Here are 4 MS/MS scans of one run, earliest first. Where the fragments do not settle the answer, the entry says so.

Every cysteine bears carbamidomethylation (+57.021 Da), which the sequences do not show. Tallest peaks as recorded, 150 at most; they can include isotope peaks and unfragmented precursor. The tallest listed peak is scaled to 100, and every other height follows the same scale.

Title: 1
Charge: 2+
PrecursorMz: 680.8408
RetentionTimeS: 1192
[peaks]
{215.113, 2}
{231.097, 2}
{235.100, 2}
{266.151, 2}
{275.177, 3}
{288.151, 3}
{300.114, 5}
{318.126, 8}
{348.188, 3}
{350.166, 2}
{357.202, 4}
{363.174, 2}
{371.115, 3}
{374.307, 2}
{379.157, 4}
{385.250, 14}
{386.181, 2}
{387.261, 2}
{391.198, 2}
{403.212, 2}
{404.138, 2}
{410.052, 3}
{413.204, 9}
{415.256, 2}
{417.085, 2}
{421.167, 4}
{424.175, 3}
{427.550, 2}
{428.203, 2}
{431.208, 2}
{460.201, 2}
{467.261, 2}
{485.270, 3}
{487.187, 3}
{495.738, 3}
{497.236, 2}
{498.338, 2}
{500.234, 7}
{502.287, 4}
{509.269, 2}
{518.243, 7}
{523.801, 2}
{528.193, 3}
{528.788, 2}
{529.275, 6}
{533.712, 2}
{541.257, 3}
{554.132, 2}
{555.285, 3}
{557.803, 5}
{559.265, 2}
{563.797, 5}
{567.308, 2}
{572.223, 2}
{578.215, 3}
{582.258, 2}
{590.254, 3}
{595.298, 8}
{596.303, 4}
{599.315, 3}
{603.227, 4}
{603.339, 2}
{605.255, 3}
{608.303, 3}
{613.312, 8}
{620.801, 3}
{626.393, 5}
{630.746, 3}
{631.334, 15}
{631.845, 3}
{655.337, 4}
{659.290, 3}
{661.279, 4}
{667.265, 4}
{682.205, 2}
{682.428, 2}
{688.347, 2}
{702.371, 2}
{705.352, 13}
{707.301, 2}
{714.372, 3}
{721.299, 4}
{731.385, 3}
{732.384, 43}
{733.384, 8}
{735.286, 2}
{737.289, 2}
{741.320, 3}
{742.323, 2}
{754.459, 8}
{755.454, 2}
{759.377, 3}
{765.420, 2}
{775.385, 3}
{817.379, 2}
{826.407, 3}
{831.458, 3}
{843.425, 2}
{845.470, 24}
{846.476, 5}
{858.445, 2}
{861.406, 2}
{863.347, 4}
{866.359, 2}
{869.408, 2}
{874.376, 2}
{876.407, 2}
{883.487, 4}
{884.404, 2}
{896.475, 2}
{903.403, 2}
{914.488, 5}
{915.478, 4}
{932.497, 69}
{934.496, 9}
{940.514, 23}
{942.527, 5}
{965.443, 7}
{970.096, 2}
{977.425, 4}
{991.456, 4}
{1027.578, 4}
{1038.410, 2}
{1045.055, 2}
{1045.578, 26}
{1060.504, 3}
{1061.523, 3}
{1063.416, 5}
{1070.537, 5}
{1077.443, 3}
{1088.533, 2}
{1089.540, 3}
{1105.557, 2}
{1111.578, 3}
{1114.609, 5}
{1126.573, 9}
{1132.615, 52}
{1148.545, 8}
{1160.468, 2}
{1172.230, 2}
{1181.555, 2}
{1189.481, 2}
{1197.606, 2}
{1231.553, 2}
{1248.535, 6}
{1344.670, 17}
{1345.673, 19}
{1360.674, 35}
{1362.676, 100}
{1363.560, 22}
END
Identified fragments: 385.250 -> y3+, 498.338 -> y4+, 626.393 -> y5+, 754.459 -> y6+, 883.487 -> y7+, 940.514 -> y8+, 1126.573 -> y10+, 563.797 -> y10++, 1197.606 -> y11+, 599.315 -> y11++, 421.167 -> b4+, 735.286 -> b7+, 863.347 -> b8+, 555.285 -> y10-NH3++, 1360.674 -> precursor+
Top candidate: YAGEGEQQLPLR (prob. 90%)
Chemical formula: C59H93N17O20 | Calculated monoisotopic mass: 1359.6783 Da | Bonds covered: 8 of 11 | Stretches of unproven order: G3-E4, P10-R12

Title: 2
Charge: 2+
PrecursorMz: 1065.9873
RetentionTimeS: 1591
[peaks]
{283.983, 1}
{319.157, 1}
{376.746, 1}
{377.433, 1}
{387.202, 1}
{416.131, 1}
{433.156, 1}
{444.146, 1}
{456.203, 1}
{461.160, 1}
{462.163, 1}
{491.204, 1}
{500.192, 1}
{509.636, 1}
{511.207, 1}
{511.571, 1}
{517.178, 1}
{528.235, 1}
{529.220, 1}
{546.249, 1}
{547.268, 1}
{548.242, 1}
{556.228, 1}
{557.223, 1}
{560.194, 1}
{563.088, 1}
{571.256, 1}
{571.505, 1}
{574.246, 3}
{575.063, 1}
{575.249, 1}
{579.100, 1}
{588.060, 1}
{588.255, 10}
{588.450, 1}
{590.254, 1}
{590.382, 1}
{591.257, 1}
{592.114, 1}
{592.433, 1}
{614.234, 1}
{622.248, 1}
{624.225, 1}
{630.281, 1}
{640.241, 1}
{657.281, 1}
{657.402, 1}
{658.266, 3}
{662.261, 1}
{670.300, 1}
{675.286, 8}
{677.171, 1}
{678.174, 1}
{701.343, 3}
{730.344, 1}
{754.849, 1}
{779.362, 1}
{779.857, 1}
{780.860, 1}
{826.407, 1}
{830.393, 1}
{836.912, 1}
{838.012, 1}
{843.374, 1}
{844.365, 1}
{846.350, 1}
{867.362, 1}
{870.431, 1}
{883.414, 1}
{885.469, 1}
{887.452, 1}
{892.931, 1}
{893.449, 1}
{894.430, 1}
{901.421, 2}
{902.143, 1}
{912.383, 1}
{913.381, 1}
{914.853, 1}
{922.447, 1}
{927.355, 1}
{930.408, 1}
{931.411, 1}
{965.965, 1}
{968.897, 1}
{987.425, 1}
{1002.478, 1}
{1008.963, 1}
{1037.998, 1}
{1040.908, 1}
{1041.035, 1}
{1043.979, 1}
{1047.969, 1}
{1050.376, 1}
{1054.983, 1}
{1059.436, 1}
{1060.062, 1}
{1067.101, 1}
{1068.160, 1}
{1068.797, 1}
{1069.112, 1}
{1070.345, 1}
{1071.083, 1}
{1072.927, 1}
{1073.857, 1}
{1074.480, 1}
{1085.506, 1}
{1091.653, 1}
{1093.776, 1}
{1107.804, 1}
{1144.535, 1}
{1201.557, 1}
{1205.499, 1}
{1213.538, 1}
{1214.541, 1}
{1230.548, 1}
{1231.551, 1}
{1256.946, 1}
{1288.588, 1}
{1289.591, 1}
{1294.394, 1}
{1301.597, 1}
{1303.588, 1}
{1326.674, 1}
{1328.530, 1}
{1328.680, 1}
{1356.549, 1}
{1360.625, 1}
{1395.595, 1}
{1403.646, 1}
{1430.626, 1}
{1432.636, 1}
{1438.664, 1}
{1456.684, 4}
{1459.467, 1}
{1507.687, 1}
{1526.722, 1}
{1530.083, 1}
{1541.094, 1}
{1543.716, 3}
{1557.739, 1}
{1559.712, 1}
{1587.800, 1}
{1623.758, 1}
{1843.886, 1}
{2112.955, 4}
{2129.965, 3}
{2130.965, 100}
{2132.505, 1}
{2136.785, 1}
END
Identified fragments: 319.157 -> y3+, 491.204 -> y5+, 588.255 -> y6+, 701.343 -> y7+, 830.393 -> y8+, 901.421 -> y9+, 1144.535 -> y12+, 1201.557 -> y13+, 1288.588 -> y14+, 1456.684 -> y16+, 1557.739 -> y17+, 779.362 -> y17++, 892.931 -> y19++, 461.160 -> b5+, 574.246 -> b6+, 675.286 -> b7+, 843.374 -> b9+, 930.408 -> b10+, 987.425 -> b11+, 1074.480 -> b12+, 1230.548 -> b14+, 1301.597 -> b15+, 1430.626 -> b16+, 1543.716 -> b17+, 883.414 -> y9-H2O+, 1438.664 -> y16-H2O+, 556.228 -> b6-H2O+, 557.223 -> b6-NH3+, 657.281 -> b7-H2O+, 658.266 -> b7-NH3+, 1213.538 -> b14-NH3+, 1623.758 -> b18-NH3+, 546.249 -> a6+, 2130.965 -> precursor+, 462.163 -> b5+ isotope, 575.249 -> b6+ isotope, 779.857 -> y17++ isotope, 931.411 -> b10+ isotope, 1214.541 -> b14-NH3+ isotope, 1231.551 -> b14+ isotope, 1289.591 -> y14+ isotope
Top candidate: DSSGNITPASGSGVAELPGDDGK (prob. 60%)

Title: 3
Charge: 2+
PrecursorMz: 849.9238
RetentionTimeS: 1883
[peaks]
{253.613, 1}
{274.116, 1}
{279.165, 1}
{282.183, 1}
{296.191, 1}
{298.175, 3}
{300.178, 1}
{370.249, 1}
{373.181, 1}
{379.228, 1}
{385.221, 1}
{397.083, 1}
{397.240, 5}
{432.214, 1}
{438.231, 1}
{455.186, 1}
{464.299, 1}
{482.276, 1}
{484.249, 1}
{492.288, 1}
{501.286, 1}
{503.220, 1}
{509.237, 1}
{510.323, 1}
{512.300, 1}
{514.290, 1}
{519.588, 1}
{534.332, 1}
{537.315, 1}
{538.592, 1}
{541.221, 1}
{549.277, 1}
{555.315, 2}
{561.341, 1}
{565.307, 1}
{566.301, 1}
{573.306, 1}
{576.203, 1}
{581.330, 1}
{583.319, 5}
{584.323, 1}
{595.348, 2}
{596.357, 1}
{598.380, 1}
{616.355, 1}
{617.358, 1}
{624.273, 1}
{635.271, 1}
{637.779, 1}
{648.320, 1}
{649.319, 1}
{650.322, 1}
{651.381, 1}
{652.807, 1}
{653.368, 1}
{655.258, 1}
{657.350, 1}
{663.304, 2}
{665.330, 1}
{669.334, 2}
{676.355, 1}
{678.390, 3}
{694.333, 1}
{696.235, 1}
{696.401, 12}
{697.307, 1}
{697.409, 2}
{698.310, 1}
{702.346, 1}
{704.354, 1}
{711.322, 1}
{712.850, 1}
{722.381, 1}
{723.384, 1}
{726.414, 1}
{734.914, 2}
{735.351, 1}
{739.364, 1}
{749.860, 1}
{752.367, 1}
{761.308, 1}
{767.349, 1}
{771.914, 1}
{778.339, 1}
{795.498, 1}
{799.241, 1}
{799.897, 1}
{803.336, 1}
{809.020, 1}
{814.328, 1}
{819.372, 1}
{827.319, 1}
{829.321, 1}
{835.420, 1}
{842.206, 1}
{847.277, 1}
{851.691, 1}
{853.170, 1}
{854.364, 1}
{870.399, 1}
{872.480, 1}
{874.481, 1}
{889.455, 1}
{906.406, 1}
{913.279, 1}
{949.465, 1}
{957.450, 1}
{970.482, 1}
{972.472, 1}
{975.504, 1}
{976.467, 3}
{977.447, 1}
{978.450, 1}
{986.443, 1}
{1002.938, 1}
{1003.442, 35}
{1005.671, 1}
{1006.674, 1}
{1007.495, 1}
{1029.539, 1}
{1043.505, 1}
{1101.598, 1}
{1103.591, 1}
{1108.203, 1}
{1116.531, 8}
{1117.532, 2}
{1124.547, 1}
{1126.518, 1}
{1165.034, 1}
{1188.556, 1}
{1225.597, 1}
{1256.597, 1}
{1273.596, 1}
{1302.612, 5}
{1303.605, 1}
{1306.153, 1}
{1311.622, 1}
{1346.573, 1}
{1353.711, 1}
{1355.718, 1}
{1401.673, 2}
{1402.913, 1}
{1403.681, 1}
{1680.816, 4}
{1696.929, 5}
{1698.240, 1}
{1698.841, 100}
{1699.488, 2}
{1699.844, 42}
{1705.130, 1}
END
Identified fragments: 663.304 -> y6+, 778.339 -> y7+, 906.406 -> y8+, 1003.442 -> y9+, 1116.531 -> y10+, 1302.612 -> y11+, 1401.673 -> y12+, 298.175 -> b3+, 397.240 -> b4+, 583.319 -> b5+, 696.401 -> b6+, 761.308 -> y7-NH3+, 379.228 -> b4-H2O+, 565.307 -> b5-H2O+, 678.390 -> b6-H2O+, 1698.841 -> precursor+, 385.221 -> int VVW, 482.276 -> int PVVW, 541.221 -> int PQDEA, 584.323 -> b5+ isotope, 697.409 -> b6+ isotope, 1117.532 -> y10+ isotope, 1303.605 -> y11+ isotope, 1699.844 -> precursor+ isotope
Top candidate: TPVVWLPQDEAGVCK (prob. 90%)
Chemical formula: C76H119N19O23S | Calculated monoisotopic mass: 1697.8447 Da | Bonds covered: 7 of 14 | Stretches of unproven order: T1-V3, E10-K15

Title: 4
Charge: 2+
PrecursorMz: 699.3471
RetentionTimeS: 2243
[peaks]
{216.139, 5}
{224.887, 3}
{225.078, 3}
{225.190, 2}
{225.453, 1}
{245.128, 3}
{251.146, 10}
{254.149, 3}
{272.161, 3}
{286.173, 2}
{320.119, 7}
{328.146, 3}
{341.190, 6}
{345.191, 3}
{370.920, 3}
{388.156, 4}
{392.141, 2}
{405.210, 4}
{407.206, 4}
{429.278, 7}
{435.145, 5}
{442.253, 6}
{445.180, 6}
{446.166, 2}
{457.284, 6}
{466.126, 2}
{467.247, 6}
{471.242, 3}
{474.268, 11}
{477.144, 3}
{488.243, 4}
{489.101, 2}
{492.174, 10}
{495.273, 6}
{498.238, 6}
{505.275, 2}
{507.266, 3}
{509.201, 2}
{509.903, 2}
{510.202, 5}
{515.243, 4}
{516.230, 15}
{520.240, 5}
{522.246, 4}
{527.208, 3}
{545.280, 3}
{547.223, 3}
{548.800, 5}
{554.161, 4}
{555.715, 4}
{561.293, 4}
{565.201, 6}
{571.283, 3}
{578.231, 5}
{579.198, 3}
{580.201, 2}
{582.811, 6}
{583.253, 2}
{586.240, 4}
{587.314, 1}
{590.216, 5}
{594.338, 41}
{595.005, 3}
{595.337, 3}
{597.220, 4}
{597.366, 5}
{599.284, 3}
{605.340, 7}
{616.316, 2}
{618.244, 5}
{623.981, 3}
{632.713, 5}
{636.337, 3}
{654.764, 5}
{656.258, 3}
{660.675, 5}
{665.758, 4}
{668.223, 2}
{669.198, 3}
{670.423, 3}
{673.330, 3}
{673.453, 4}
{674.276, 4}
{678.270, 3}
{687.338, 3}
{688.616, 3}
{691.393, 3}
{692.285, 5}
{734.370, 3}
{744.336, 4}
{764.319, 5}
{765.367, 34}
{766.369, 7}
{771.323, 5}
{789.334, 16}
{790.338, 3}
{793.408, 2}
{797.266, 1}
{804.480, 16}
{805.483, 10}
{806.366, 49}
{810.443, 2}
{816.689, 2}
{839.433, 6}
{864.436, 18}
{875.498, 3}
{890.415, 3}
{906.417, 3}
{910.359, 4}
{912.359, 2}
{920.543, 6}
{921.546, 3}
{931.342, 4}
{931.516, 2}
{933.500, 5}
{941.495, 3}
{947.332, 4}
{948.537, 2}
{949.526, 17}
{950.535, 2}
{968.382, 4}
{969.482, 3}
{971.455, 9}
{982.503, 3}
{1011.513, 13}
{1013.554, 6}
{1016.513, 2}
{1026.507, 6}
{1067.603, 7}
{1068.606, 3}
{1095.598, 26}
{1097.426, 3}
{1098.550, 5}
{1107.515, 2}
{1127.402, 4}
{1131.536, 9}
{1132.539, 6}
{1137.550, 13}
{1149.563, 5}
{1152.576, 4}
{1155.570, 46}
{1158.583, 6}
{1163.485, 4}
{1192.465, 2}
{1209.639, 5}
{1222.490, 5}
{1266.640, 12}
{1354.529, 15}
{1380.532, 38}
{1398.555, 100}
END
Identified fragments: 636.337 -> y6+, 765.367 -> y7+, 864.436 -> y8+, 1011.513 -> y9+, 1098.550 -> y10+, 1155.570 -> y11+, 1137.550 -> y11-H2O+, 272.161 -> a3+, 766.369 -> y7+ isotope
Top candidate: EIGSFVEDFVAGK (prob. 90%)
Chemical formula: C64H96N14O21 | Calculated monoisotopic mass: 1396.6874 Da | Bonds covered: 6 of 12 | Stretches of unproven order: E1-I2, D8-K13

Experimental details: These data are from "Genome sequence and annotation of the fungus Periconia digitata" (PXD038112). Sample from Periconia digitata. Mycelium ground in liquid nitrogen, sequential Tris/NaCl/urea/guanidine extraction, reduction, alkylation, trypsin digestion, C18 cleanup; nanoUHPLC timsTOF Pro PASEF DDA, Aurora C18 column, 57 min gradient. Sample details: strain: Y3 (CNCM I-4278); material: mycelium. Peptides were generated by digestion with trypsin. Instrument for these spectra: timsTOF Pro.